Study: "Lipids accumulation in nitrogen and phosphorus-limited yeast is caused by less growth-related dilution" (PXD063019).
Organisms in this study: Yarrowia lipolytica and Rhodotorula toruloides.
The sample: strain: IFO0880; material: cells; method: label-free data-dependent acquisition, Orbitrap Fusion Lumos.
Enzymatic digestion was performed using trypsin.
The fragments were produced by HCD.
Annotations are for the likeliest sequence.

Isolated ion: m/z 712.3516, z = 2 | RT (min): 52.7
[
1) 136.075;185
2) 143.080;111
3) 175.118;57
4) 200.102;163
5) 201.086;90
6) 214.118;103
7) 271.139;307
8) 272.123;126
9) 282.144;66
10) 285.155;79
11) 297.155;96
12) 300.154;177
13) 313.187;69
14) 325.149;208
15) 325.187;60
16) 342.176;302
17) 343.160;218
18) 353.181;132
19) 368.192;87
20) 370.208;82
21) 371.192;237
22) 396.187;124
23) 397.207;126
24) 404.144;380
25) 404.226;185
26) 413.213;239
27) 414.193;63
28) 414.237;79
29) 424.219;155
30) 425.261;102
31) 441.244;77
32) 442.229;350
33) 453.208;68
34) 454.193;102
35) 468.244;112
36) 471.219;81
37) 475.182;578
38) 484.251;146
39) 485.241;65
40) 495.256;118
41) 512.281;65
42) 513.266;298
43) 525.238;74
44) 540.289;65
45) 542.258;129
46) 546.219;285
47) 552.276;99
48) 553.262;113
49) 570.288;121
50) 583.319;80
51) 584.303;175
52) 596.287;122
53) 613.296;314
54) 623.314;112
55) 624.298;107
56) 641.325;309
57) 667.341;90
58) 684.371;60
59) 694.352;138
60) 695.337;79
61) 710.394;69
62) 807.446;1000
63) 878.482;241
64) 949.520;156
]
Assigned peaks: Imm-Y 136.075 | y1 175.118 | AAA internal 214.118 | AAPG internal 297.155 | b3 404.144 | y7++ 404.226 | y3 425.261 | b4 475.182 | y4 540.289 | b5 546.219 | y6 710.394 | y7 807.446 | y8 878.482 | y9 949.520
Top candidate: [-17.0265]-QEYAAAPGIDLHR (99%)
Modified residues: cyclisation to pyroglutamate on the N-terminus
Molecular formula: C63H94N18O20
Intensity explained: 34%
Backbone bonds with an ion: 8 of 12
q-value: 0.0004
Neutral mass: 1422.689 Da
Residues whose order the peaks leave open: Q1-Y3, G8-I9, L11-H12